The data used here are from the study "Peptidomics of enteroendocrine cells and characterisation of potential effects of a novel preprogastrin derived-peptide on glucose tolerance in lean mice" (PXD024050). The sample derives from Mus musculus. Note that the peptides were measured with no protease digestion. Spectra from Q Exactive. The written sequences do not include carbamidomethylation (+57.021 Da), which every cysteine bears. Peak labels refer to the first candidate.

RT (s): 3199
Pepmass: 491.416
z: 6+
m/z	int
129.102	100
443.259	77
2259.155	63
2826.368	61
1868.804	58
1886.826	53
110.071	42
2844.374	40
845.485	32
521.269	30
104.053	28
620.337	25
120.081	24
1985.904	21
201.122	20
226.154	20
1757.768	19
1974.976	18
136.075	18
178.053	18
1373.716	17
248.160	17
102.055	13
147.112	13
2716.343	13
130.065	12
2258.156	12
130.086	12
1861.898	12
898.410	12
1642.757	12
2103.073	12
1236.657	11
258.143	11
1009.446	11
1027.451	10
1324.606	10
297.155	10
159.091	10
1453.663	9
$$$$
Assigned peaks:
147.112  y1
248.160  y2
521.269  y4
620.337  y5
845.485  y7
1236.657  y10
1373.716  y11
2844.374  y23
898.410  b7
1985.904  b16
129.102  y1-H2O
130.086  y1-NH3
2826.368  y23-H2O
201.122  a2
226.154  int(PK)
102.055  immonium E
110.071  immonium H
120.081  immonium F
136.075  immonium Y
159.091  immonium W
Peptide matches: {"VEDFNRHLDTLTEHYDIPKVSWTK": 0.90}
Molecular formula: C133H199N35O41; Calculated mass: 2942.4563 Da; Backbone bonds with an ion: 10 of 23; Species: Mus musculus; Observed mass: 2942.452 Da; Residues the ladder does not order: E2-H7, L8-E13, Y15-D16, P18-K19, S21-W22